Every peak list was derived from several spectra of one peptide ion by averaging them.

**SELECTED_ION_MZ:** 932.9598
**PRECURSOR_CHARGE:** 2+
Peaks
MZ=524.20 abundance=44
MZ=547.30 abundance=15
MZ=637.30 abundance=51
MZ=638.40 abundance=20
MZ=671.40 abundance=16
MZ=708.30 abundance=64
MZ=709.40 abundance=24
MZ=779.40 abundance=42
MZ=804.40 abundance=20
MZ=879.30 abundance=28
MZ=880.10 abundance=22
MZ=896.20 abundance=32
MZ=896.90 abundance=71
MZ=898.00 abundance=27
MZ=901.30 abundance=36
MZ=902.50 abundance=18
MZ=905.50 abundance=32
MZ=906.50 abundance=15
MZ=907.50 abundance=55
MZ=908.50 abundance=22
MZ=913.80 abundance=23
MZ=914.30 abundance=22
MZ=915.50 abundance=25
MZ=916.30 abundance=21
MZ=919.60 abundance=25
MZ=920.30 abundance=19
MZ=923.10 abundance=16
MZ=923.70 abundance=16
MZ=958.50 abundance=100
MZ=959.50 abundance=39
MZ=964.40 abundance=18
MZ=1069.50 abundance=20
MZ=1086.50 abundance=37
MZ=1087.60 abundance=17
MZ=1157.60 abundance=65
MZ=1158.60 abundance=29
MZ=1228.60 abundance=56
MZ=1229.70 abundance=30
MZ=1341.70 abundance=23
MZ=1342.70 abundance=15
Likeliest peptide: Q(pyro)FHQLAAQGPQEC(cam)LVR - near certain, 99%
Mods: cyclisation to pyroglutamate on Q1 and carbamidomethylation on C13
Theoretical neutral mass: 1863.9050 Da
Cleavages seen: 8 of 15
Order not fixed by the main ion series: Q1-Q4, Q11-E12, C13-R16
Fragment matches: 958.50 y8, 1157.60 y10, 708.30 b6, 1228.60 y11, 907.50 b8, 637.30 b5, 524.20 b4, 779.40 b7, 959.50 y8 isotope, 1086.50 y9, 901.30 y7, 1229.70 y11 isotope, 1158.60 y10 isotope, 709.40 b6 isotope, 1341.70 y12, 908.50 b8 isotope, 1069.50 y9-NH3, 638.40 b5 isotope, 804.40 y6, 964.40 b9, 1087.60 y9 isotope, 671.40 y12++, 1342.70 y12 isotope, 547.30 y4

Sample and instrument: The origin of the sample is Rattus norvegicus. Peptides were fragmented with CID. The fragment scans are low resolution (about ±0.5 m/z).